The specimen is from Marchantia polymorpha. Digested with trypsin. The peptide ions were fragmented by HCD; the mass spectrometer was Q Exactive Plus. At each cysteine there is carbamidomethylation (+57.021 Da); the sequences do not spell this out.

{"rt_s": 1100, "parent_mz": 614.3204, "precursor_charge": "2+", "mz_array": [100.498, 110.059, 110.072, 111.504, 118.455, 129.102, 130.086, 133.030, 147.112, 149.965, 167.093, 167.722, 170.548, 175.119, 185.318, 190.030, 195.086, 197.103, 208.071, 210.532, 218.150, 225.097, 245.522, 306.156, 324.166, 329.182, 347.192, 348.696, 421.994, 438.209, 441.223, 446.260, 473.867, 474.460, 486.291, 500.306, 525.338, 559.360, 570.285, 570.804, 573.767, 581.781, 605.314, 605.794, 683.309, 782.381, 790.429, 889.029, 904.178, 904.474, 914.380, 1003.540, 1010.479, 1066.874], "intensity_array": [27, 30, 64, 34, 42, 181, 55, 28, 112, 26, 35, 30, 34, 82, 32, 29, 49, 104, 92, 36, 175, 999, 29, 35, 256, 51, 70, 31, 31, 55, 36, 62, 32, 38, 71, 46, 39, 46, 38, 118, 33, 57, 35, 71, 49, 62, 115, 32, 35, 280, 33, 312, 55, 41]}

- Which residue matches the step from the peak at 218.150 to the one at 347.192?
  gap=129.042; residue=glutamate (E); residue mass=129.043

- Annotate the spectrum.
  {"147.11": "y1", "218.15": "y2", "347.19": "y3", "446.26": "y4", "790.43": "y8", "904.47": "y9", "1003.54": "y10", "570.80": "y11²⁺", "225.10": "b2", "324.17": "b3", "438.21": "b4", "683.31": "b7", "782.38": "b8", "441.22": "b9²⁺", "1010.48": "b10", "129.10": "y1-H2O", "130.09": "y1-NH3", "329.18": "y3-H2O", "306.16": "b3-H2O", "197.10": "a2", "605.31": "precursor-H2O²⁺", "110.07": "imm. H"}

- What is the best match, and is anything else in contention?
  1) SHVNGTSVVEAK: 99%

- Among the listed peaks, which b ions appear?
  b2, b3, b4, b7, b8, b9 and b10.